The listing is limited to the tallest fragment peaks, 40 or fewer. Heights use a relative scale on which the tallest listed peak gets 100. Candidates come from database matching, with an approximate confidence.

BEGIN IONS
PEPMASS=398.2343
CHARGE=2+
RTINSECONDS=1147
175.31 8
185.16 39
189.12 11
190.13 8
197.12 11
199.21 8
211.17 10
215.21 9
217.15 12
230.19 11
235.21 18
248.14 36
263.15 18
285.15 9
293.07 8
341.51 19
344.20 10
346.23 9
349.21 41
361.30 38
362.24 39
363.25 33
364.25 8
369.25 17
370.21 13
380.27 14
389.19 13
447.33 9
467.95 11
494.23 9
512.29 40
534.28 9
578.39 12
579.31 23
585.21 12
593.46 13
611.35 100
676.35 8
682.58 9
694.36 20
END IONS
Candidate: AIVYTTK
P(correct): 0.99
Other possibilities: none in contention
PTMs: none | Formula: C37H62N8O11 | Calculated mass: 794.4538 Da | Explained intensity: 40% | Bonds covered: 4 of 6 | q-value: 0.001 | Protein match: DNA-directed RNA polymerase I subunit RPA1 (Polr1a, O35134) | Location: 1548-1554 | Organism: Mus musculus | Neutral mass: 794.454 Da | Order not fixed by the main ion series: A1-I2, T6-K7
Fragment ions: {"185.16": "b2", "230.19": "y2-H2O", "248.14": "y2", "349.21": "y3", "389.19": "p-H2O²⁺", "447.33": "b4", "494.23": "y4-H2O", "512.29": "y4", "611.35": "y5"}

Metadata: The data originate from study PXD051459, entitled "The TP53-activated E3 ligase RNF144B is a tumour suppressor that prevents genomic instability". The sample under study is from Mus musculus. The study asks which proteins the TP53 target E3 ubiquitin ligase RNF144B controls during suppression of transformation. Oncogene-expressing (E1A and HRas G12V) mouse embryonic fibroblasts carrying a control shRNA against Renilla luciferase or an shRNA against Rnf144b were compared by label-free steady-state proteomics in three biological replicates each. Recorded for this sample: material: oncogene-expressing (E1A, HRas G12V) mouse embryonic fibroblasts; genotype: Rnf144b knockdown (shRNA); medium: DMEM with 10% FBS. The proteins underwent trypsin digestion. Instrument: Orbitrap Eclipse; fragmentation: HCD. Expect fragment mass errors of up to 0.5 m/z.